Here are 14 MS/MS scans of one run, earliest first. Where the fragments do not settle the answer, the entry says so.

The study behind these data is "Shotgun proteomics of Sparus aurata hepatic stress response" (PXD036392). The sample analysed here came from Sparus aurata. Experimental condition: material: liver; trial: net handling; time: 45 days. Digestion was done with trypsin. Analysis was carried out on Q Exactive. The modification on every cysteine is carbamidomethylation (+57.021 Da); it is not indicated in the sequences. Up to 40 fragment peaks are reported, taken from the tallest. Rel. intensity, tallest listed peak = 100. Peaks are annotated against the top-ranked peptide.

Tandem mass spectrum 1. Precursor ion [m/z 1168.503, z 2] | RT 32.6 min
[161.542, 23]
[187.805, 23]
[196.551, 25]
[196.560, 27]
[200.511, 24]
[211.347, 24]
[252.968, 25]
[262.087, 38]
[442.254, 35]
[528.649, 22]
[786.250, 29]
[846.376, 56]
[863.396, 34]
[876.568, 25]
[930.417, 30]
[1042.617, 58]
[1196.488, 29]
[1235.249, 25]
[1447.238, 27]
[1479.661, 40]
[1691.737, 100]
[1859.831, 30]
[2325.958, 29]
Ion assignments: y_8 863.396, y_15 1479.661, y_17 1691.737, y_17^2 846.376, y_19 1859.831, y_19^2 930.417, b_2 262.087
Putative peptide: TCTNPAPDGGGATCLGSSSQNQR (tentative, 60%)

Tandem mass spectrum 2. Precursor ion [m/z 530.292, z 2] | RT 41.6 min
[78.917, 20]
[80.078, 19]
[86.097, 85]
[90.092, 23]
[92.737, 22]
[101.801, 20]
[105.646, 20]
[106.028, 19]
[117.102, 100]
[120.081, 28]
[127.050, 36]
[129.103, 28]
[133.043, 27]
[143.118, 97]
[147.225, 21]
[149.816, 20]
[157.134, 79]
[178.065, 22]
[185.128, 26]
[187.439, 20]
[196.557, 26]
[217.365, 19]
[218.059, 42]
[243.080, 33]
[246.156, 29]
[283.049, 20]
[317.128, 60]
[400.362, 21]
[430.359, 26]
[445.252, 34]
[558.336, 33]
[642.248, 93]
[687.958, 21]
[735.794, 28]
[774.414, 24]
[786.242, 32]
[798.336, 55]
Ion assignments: y_2 246.156, y_4 445.252, y_5 558.336, y_7 774.414, b_2 185.128, a_2 157.134, immonium L/I 86.097
Putative peptide: ALTSELAQAR (confident, 99%)
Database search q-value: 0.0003

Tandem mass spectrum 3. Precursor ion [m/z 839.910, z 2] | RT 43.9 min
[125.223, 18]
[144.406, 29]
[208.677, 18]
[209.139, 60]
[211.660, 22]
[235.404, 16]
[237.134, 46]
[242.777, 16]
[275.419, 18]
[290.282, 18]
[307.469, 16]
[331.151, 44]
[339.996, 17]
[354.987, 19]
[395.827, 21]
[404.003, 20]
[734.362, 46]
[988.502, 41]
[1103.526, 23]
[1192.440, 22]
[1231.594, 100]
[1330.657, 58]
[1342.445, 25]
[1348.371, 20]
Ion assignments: y_8 988.502, y_9 1103.526, y_10 1231.594, y_11 1330.657, y_12^2 734.362, b_3-H2O 331.151, internal HV-CO 209.139, internal HV 237.134
Putative peptide: NPHVQDQVQEELSR (fairly confident, 90%)
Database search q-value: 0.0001

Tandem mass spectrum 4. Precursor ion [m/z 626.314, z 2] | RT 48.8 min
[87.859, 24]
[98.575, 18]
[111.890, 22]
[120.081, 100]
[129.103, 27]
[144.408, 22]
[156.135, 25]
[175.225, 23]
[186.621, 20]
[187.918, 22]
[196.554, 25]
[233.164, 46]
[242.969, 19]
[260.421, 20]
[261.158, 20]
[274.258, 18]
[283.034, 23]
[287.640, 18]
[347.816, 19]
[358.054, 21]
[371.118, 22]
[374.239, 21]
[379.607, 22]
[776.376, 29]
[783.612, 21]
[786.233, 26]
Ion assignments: y_3 374.239, y_7 776.376, b_2 261.158, y_1-H2O 129.103, a_2 233.164, immonium F 120.081
Putative peptide: FLNTDGTELNK (fairly confident, 90%)
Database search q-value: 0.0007

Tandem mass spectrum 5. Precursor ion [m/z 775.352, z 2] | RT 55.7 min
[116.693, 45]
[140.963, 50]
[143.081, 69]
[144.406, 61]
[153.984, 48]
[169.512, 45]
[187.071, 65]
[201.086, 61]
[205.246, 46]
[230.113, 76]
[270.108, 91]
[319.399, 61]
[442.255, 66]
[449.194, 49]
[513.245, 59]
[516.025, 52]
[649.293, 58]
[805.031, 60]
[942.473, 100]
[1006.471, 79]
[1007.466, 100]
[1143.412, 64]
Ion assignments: y_5 649.293, y_8 1006.471, b_2 187.071, y_8-CH4SO 942.473, b_3-H2O 270.108, y_8+i 1007.466
Putative peptide: DATQQPLM(ox)CVQDK (fairly confident, 90%)
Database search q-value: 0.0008

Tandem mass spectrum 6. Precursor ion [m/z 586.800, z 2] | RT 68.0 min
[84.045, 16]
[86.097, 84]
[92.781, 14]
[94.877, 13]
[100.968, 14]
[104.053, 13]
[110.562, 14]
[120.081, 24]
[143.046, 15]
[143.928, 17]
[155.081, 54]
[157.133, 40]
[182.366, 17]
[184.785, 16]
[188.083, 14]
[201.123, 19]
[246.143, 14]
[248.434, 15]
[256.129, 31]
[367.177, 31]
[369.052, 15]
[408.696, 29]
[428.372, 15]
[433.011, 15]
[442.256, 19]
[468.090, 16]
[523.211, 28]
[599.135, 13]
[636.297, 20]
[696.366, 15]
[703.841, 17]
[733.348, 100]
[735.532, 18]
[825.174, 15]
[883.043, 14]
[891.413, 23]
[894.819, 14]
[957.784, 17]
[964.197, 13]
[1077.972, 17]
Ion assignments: y_4 523.211, y_5 636.297, y_6 733.348, y_6^2 367.177, y_8 891.413, y_7-H2O^2 408.696, a_2 157.133, internal PG 155.081, internal PGT 256.129, immonium L/I 86.097, immonium M 104.053
Putative peptide: ALPGTPLGCMR (fairly confident, 90%)
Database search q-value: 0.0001

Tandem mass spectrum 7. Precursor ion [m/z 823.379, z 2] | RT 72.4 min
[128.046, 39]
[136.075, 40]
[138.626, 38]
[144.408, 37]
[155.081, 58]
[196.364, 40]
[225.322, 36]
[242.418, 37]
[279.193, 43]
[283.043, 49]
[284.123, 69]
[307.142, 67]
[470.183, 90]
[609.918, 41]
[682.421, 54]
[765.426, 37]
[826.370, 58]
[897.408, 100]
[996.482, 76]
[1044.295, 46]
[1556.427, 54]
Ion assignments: y_2 307.142, y_6 826.370, y_7 897.408, y_8 996.482, b_3-NH3 284.123, b_5-NH3 470.183, immonium Y 136.075
Putative peptide: QATADYVAEYNLCK (fairly confident, 90%)
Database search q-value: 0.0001

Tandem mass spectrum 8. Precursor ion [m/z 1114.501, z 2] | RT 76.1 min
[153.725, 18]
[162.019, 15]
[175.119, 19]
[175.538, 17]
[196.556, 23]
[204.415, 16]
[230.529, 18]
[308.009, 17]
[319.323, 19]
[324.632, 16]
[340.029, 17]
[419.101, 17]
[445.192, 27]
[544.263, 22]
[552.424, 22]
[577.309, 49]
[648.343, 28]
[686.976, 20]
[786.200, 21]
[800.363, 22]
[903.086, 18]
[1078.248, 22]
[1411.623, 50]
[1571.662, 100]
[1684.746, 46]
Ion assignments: y_1 175.119, y_5 577.309, y_6 648.343, y_14 1411.623, y_15 1571.662, y_16 1684.746, b_4 445.192, b_5 544.263
Putative peptide: ESEVVLCGGSESMSQAPYAAR (fairly confident, 90%)
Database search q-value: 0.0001

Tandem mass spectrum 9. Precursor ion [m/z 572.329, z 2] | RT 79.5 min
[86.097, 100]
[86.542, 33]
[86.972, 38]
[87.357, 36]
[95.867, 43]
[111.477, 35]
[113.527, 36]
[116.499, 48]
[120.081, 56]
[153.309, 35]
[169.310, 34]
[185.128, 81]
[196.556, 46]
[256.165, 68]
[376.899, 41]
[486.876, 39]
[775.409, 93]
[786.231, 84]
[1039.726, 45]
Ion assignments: y_7 775.409, b_2 185.128, b_3 256.165, immonium L/I 86.097, immonium F 120.081
Putative peptide: LAAIPPAFSTR (fairly confident, 90%)
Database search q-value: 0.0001

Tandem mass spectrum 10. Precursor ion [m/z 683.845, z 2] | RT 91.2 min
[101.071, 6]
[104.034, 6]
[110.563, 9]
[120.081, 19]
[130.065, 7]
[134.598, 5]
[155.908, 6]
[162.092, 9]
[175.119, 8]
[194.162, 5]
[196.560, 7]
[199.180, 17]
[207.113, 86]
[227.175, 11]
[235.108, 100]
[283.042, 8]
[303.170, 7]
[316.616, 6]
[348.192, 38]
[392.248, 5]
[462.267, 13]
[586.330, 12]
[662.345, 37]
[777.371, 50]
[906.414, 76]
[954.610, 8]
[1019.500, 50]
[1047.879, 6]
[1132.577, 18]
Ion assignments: y_1 175.119, y_4 462.267, y_6 662.345, y_7 777.371, y_8 906.414, y_9 1019.500, y_10 1132.577, b_2 235.108, b_3 348.192, a_2 207.113, internal LL-CO 199.180, internal LL 227.175, immonium F 120.081
Putative peptide: SFLLEDAETVSR (confident, 99%)
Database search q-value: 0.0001

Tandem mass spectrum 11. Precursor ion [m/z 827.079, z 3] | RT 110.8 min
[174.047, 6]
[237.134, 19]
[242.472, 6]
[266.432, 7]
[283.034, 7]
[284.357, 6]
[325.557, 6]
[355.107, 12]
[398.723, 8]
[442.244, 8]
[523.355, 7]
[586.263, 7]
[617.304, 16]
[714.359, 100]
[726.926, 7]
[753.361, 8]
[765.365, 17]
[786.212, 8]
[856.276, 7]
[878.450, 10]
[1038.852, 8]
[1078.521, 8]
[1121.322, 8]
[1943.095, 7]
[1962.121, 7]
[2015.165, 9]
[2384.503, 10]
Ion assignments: y_5 617.304, y_6 714.359, b_2 237.134, b_6 765.365, b_7 878.450, b_9 1078.521, b_13^2 753.361
Putative peptide: VHVENWIAENQNAFLPPVCNK (fairly confident, 90%)
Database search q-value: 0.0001

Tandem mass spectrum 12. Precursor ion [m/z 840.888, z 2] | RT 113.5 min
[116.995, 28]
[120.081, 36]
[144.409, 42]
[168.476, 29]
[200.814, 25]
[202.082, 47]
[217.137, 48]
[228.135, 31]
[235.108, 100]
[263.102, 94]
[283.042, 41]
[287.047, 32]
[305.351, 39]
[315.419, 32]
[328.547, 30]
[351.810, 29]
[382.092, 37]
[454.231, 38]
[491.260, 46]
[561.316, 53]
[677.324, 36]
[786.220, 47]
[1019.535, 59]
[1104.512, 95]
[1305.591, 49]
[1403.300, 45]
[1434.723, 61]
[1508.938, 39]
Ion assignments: y_4 491.260, y_6 677.324, y_10 1104.512, y_12 1305.591, b_2 263.102, a_2 235.108, immonium F 120.081
Putative peptide: DFLNSPMAQADWSAK (fairly confident, 90%)
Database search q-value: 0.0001

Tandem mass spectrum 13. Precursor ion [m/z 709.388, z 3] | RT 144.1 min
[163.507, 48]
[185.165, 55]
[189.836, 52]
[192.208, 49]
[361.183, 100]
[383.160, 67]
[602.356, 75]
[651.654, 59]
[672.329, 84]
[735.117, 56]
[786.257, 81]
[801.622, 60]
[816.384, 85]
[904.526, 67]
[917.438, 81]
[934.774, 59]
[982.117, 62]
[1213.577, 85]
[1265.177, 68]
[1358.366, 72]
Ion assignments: y_3 361.183, y_6 672.329, y_8 816.384, y_9 917.438, y_12 1213.577, b_5 602.356
Putative peptide: VFILEVLVPAQTGSPVDEGR (fairly confident, 90%)
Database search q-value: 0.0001

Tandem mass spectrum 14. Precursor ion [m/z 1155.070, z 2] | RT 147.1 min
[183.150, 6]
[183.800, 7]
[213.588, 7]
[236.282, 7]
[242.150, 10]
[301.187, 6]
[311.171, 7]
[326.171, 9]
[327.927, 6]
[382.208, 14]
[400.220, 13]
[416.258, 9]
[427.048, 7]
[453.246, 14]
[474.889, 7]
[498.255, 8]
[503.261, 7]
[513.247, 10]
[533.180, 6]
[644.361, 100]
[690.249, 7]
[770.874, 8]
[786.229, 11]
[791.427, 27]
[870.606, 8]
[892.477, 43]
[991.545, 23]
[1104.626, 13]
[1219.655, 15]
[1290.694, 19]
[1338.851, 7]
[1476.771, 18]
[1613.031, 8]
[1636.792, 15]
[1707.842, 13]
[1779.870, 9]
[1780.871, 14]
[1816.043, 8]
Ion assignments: y_6 644.361, y_7 791.427, y_8 892.477, y_9 991.545, y_10 1104.626, y_11 1219.655, y_12 1290.694, y_13 1476.771, y_14 1636.792, y_15 1707.842, y_3-H2O 301.187, b_6-H2O 513.247, internal AGL 242.150, internal PLD 326.171, internal PLDTA 498.255, internal CWAD 533.180
Putative peptide: MASAGLAACWADIVTFPLDTAK (fairly confident, 90%)
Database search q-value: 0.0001